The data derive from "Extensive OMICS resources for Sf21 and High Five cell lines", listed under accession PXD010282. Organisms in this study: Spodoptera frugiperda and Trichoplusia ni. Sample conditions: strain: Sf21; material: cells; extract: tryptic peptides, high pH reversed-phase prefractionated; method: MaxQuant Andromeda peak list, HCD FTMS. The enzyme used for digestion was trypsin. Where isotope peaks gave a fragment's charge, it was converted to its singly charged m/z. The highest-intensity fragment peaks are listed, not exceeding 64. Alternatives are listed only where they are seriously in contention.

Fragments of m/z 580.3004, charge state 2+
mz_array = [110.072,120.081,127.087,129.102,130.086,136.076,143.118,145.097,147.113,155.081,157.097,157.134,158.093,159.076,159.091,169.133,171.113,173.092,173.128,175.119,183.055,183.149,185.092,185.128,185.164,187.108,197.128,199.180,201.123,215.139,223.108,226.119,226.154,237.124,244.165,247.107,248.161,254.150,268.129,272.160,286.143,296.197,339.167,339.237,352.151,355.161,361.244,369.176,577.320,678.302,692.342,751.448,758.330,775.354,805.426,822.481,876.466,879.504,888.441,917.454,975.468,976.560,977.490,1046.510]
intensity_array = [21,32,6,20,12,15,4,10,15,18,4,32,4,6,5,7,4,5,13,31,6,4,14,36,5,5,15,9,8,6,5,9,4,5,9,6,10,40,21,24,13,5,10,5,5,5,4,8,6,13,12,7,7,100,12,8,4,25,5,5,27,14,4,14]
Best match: IASLPGMWER (prob. 99%)
Elemental formula: C52H82N14O14S
Intensity explained: 48%
Backbone bonds with an ion: 6 of 9
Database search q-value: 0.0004
Observed mass: 1158.586 Da
Peak annotations:
- y(1), 175.12
- y(5), 678.30
- y(6), 775.35
- y(7), 888.44
- y(8), 975.47
- y(9), 1046.51
- b(2), 185.13
- b(3), 272.16
- y(1)-NH3, 158.09
- y(6)-NH3, 758.33
- b(3)-H2O, 254.15
- a(2), 157.13
- a(3), 244.17
- PG-CO internal, 127.09
- PG internal, 155.08
- AS internal, 159.08
- SL-CO internal, 173.13
- SL internal, 201.12
- W immonium, 159.09